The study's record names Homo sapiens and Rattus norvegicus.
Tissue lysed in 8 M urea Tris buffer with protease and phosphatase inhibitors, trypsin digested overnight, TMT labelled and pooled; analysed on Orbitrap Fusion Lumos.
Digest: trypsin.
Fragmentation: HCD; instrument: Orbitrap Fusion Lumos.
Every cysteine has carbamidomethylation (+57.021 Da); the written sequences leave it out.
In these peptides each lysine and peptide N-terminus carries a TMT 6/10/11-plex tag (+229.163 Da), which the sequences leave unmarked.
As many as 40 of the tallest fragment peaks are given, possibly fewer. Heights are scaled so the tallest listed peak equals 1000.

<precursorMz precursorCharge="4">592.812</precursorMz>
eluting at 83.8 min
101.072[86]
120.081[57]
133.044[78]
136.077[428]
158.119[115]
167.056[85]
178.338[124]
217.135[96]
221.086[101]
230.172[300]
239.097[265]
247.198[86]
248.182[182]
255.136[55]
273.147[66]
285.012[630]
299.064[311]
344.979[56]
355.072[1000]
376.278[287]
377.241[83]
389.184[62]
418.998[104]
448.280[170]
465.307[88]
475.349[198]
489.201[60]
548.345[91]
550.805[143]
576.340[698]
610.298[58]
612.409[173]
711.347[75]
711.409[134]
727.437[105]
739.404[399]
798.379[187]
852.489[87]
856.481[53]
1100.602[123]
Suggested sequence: FAQYLQQCPFEDHVK
Chance of being right: 99%
Mods: only the fixed ones
Formula: C103[13C]8H164N24[15N]2O29S
Share of listed intensity explained: 50%
Organism: Homo sapiens
Precursor neutral mass: 2367.219 Da
Ions assigned:
101.072[86] imm(Q)
120.081[57] imm(F)
133.044[78] imm(C(cam))
136.077[428] imm(Y)
158.119[115] none
167.056[85] none
178.338[124] none
217.135[96] none
221.086[101] none
230.172[300] intact tag
239.097[265] none
247.198[86] none
248.182[182] none
255.136[55] none
273.147[66] none
285.012[630] none
299.064[311] none
344.979[56] none
355.072[1000] none
376.278[287] y1
377.241[83] b1
389.184[62] none
418.998[104] none
448.280[170] b2
465.307[88] none
475.349[198] y2
489.201[60] int(PFED)
548.345[91] a3
550.805[143] y7 2+
576.340[698] b3
610.298[58] none
612.409[173] y3
711.347[75] none
711.409[134] a4
727.437[105] y4
739.404[399] b4
798.379[187] none
852.489[87] b5
856.481[53] y5
1100.602[123] y7